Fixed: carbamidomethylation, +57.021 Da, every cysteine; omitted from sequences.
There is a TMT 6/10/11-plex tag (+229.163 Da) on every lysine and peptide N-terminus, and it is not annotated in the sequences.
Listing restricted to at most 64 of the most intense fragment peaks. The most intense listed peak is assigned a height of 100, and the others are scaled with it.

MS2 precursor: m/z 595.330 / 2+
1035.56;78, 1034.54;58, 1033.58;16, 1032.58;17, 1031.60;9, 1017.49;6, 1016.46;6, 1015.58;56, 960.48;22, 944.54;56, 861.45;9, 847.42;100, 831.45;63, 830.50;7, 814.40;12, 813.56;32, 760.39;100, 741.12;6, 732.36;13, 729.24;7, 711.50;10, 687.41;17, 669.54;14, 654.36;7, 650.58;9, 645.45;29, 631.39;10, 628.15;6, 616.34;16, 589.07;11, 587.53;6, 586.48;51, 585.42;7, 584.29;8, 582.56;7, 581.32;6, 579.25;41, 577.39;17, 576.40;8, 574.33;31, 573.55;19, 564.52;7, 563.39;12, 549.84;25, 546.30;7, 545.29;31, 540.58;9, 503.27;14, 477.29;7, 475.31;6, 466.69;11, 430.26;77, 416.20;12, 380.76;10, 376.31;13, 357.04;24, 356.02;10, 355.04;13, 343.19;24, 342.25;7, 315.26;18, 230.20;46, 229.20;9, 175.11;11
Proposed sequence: ICAGEALAR - 99%
Mods: only the fixed ones
Formula: C47[13C]4H89N14[15N]O15S
Share of listed intensity explained: 49%
Bond coverage: 8 of 8
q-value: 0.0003
Protein's organism: Rattus norvegicus
Precursor neutral mass: 1188.645 Da
Order not shown by the fragments: none
Assignments:
y1 175.11
y4 430.26
y6 616.34
y7 687.41
y8 847.42
b1 343.19
b2 503.27
b3 574.33
b4 631.39
b5 760.39
b6 831.45
b7 944.54
b8 1015.58
y2-17 229.20
y3-17 342.25
y8-17 830.50
a1 315.26
a2 475.31
a5 732.36
precursor-18(2+) 586.48
b8 M+1 1016.46

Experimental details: The sample analysed here came from Rattus norvegicus. Sample conditions: strain: Han Wistar (RjHan:WI); time: 12 weeks on diet; diet: CDAA and CSAA animals mixed in one TMT plex. The sample was digested using trypsin. Acquired on Orbitrap Fusion Lumos with CID. MS2 resolution: low (0.5 m/z tolerance).